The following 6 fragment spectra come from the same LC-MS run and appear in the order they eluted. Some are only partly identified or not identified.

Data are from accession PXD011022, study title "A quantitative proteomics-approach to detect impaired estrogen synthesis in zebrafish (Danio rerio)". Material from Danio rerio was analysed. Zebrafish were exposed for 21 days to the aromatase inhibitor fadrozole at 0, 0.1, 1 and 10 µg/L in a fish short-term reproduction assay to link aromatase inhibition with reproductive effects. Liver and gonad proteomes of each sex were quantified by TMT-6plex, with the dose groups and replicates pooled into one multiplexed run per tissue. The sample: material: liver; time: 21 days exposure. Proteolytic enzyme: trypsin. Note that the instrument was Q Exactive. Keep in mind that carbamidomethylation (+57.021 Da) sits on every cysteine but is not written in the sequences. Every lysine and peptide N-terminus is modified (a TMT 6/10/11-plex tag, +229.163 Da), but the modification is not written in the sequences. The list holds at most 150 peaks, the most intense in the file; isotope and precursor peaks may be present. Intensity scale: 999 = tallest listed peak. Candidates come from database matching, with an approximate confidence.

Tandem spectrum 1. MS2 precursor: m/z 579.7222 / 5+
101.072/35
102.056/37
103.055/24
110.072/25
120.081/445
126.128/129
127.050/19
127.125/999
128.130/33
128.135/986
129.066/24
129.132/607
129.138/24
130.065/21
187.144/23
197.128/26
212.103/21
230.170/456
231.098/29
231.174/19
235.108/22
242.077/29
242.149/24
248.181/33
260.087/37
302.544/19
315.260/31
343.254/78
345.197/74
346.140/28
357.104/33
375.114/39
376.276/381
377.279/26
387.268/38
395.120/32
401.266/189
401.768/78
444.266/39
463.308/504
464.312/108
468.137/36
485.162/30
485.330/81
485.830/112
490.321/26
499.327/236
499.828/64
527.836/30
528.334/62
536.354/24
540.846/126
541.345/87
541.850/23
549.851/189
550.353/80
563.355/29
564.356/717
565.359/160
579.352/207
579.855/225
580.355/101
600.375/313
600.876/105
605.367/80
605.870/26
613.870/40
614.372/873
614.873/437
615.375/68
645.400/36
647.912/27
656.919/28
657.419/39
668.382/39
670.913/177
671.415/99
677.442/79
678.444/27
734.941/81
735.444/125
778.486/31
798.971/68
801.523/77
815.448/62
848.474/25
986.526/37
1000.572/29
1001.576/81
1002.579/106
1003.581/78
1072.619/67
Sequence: DVKPVTEIQQNGSDFTITSK
Probability correct: 99%
Modifications: only the fixed ones | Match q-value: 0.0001
Matched peaks: 127.125 is reporter, 128.135 is reporter, 614.372 is b7²⁺, 564.356 is y3, 129.132 is reporter, 463.308 is y2, 230.170 is whole tag, 120.081 is Imm-F, 614.873 is b7²⁺ M+1, 376.276 is y1, 499.327 is b5²⁺, 549.851 is b6²⁺, 401.266 is b3²⁺, 670.913 is b8²⁺, 565.359 is y3 M+1, 126.128 is reporter, 540.846 is b6-H2O²⁺, 735.444 is b9²⁺ M+1, 464.312 is y2 M+1, 671.415 is b8²⁺ M+1, 541.345 is b6-H2O²⁺ M+1, 734.941 is b9²⁺, 550.353 is b6²⁺ M+1, 605.367 is b7-H2O²⁺, 677.442 is y4, 401.768 is b3²⁺ M+1, 801.523 is b3, 345.197 is b1, 615.375 is b7²⁺ M+2, 798.971 is b10²⁺, 499.828 is b5²⁺ M+1, 444.266 is b2, 260.087 is internal GSD, 102.056 is Imm-E, 101.072 is Imm-Q, 128.130 is reporter, 778.486 is y5, 242.077 is internal GSD-H2O, 231.098 is internal TE, 678.444 is y4 M+1, 605.870 is b7-H2O²⁺ M+1, 377.279 is y1 M+1, 197.128 is internal PV, 490.321 is b5-H2O²⁺, 242.149 is internal IQ, 129.138 is reporter, 541.850 is b6-H2O²⁺ M+2, 231.174 is whole tag M+1

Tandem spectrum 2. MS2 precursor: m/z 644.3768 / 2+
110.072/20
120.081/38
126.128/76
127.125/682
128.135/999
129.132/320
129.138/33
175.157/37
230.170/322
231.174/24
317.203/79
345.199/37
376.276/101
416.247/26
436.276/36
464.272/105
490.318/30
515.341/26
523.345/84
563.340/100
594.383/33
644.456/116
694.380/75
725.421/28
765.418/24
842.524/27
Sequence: SFVMAFK
Probability correct: 99%
Modifications: only the fixed ones | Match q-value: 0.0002
Matched peaks: 128.135 is reporter, 127.125 is reporter, 230.170 is whole tag, 129.132 is reporter, 464.272 is b2, 376.276 is y1, 563.340 is b3, 523.345 is y2, 317.203 is b1, 126.128 is reporter, 694.380 is b4, 120.081 is Imm-F, 436.276 is a2, 594.383 is y3, 129.138 is reporter, 725.421 is y4, 765.418 is b5, 231.174 is whole tag M+1

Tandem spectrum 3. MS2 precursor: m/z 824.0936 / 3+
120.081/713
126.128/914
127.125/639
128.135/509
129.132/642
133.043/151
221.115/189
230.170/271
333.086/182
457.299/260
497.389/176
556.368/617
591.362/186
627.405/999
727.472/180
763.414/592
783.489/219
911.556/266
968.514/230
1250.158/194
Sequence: NIVAVGAGFCDGLGFGDNTK
Probability correct: 90%
Modifications: only the fixed ones | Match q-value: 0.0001
Matched peaks: 627.405 is b4, 126.128 is reporter, 120.081 is Imm-F, 129.132 is reporter, 127.125 is reporter, 556.368 is b3, 763.414 is y5, 128.135 is reporter, 230.170 is whole tag, 911.556 is b8, 457.299 is b2, 783.489 is b6, 591.362 is y3, 333.086 is internal CDG, 133.043 is Imm-C(cam)

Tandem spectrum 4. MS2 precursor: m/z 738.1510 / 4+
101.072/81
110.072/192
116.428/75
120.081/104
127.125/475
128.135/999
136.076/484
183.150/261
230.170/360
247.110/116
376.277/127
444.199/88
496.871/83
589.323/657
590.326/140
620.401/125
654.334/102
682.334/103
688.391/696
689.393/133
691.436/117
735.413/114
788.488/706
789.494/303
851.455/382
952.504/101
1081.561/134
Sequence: MLDVYTQISSIPIGYNHPALMK
Probability correct: 90%
Modifications: only the fixed ones | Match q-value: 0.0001
Matched peaks: 128.135 is reporter, 788.488 is y5, 688.391 is b4, 589.323 is b3, 136.076 is Imm-Y, 127.125 is reporter, 851.455 is b5, 230.170 is whole tag, 789.494 is y5 M+1, 110.072 is Imm-H, 590.326 is b3 M+1, 1081.561 is b17²⁺, 689.393 is b4 M+1, 376.277 is y1, 620.401 is y3, 691.436 is y4, 735.413 is y11²⁺, 682.334 is internal PIGYNH, 952.504 is b6, 101.072 is Imm-Q

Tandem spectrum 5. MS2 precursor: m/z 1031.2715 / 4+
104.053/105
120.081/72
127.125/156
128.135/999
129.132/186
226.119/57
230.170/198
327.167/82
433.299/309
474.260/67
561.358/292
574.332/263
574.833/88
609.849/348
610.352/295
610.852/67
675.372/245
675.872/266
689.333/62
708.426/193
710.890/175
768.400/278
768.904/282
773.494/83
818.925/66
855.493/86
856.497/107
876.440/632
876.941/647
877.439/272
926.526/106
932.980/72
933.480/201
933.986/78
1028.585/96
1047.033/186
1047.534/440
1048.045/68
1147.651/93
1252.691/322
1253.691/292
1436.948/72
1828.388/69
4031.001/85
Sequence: KADCTIAMADADLLDM[+15.9949]M[+15.9949]TGQLNPQTAFFQGK
Probability correct: 90%
Modifications: oxidation on M16 and oxidation on M17 | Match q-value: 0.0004
Matched peaks: 128.135 is reporter, 609.849 is b7²⁺, 1252.691 is y9, 433.299 is y2, 610.352 is b7²⁺ M+1, 1253.691 is y9 M+1, 561.358 is y3, 768.904 is b10²⁺ M+1, 768.400 is b10²⁺, 675.872 is b8²⁺ M+1, 574.332 is b6²⁺, 675.372 is b8²⁺, 230.170 is whole tag, 708.426 is y4, 129.132 is reporter, 710.890 is b9²⁺, 127.125 is reporter, 926.526 is y6, 104.053 is Imm-M, 1147.651 is b6, 574.833 is b6²⁺ M+1, 855.493 is y5, 773.494 is b3, 327.167 is internal PQT, 120.081 is Imm-F, 610.852 is b7²⁺ M+2, 226.119 is internal PQ

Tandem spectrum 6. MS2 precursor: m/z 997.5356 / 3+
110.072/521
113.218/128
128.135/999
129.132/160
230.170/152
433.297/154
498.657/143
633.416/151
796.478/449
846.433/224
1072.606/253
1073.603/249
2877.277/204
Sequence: TLGQCGIICIEDLIHEIYTVGK
Probability correct: 60%
Matched peaks: 128.135 is reporter, 110.072 is Imm-H, 796.478 is y5, 1072.606 is b8, 1073.603 is b8 M+1, 846.433 is b6, 129.132 is reporter, 433.297 is y2, 230.170 is whole tag, 633.416 is y4